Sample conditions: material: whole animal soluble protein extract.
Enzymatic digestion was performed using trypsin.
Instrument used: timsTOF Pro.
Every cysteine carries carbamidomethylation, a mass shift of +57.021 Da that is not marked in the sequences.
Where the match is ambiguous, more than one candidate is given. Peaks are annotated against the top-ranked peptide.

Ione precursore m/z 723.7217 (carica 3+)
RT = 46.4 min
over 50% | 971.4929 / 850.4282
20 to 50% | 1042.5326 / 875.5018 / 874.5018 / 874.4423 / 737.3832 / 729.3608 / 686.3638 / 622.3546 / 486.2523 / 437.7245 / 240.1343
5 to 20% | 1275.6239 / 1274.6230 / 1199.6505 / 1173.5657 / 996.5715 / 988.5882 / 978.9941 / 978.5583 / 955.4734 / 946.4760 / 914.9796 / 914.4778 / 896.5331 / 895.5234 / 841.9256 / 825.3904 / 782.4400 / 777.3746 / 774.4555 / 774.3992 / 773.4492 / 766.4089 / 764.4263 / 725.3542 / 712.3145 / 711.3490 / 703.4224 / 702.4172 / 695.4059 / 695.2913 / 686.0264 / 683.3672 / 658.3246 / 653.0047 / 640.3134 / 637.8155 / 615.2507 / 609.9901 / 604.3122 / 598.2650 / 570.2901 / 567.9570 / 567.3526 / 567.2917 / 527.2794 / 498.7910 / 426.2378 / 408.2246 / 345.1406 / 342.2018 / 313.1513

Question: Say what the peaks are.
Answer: 622.3546 is y5; 737.3832 is y6 +D; 874.4423 is y7 +H; 437.7245 is y7++; 971.4929 is y8 +P; 486.2523 is y8++; 1042.5326 is y9 +A; 1173.5657 is y10 +M; 1274.6230 is y11 +T; 637.8155 is y11++; 850.4282 is y15++; 914.4778 is y16++ +K; 609.9901 is y16+++; 978.9941 is y17++ +E; 653.0047 is y17+++; 686.0264 is y18+++ +V; 342.2018 is b3 +LVE; 567.3526 is b5 +KP; 695.4059 is b6 +Q; 782.4400 is b7 +S; 895.5234 is b8 +I; 996.5715 is b9 +T; 498.7910 is b9++; 774.3992 is b14++; 955.4734 is b17++ +FTN; 729.3608 is y13-NH3++; 841.9256 is y15-NH3++; 764.4263 is b7-H2O; 978.5583 is b9-H2O; 946.4760 is b17-H2O++; 313.1513 is internal-PQS; 426.2378 is internal-PQSI; 527.2794 is internal-PQSIT; 598.2650 is internal-PHDFT; 658.3246 is internal-PQSITM; 686.3638 is y18+++ isotope; 896.5331 is b8 isotope; 914.9796 is y16++ isotope; 1275.6239 is y11 isotope

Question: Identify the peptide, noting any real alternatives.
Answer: LVEKPQSITMAPHDFTNIK 0.99